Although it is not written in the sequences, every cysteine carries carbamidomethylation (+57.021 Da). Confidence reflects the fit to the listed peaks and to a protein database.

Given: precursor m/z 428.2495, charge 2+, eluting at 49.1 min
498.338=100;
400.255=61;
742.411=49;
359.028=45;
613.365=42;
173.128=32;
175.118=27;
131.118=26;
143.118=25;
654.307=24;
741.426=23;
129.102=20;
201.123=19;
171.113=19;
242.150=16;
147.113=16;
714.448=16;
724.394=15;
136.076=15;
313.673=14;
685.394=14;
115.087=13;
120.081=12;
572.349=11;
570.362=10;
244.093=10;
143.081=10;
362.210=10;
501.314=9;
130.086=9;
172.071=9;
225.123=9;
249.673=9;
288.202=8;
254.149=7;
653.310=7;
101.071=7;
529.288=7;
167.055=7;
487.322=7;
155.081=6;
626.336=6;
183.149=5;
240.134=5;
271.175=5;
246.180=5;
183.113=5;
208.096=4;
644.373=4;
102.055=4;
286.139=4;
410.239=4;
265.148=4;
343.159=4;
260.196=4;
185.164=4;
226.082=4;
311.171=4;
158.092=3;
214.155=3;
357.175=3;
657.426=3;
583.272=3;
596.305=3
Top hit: LGDGIPGVK, probability 0.99
Chemical formula: C38H66N10O12
Error: -2.0 ppm
Matched intensity: 29%
Bond coverage: 7 of 8
Source protein: Stress-response A/B barrel domain-containing protein (AXG93_3128s1120, A0A176WGP8)
Residues: 35-43
Precursor neutral mass: 854.484 Da
Residues whose order the peaks leave open: P6-G7
Ions assigned: y4 = 400.26, y8 = 742.41, a2 = 143.12, y1-H2O = 129.10, b2 = 171.11, y1 = 147.11, y8-H2O = 724.39, y7 = 685.39, y6 = 570.36, y1-NH3 = 130.09, internal PGV = 254.15, y2 = 246.18, b3 = 286.14, b4 = 343.16

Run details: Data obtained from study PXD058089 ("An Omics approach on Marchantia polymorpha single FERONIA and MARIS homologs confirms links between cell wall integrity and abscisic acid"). Taxonomy: Marchantia polymorpha. Sample conditions: run type: fraction series; material: thallus with rhizoids; pooled conditions: Tak-1, Tak-2, Mpfer-1, Mpmri-1; extract: strong cation exchange fractionation; fraction: SCX fraction 7. The protein sample was treated with trypsin for digestion. Instrument: Q Exactive Plus (fragmentation by HCD).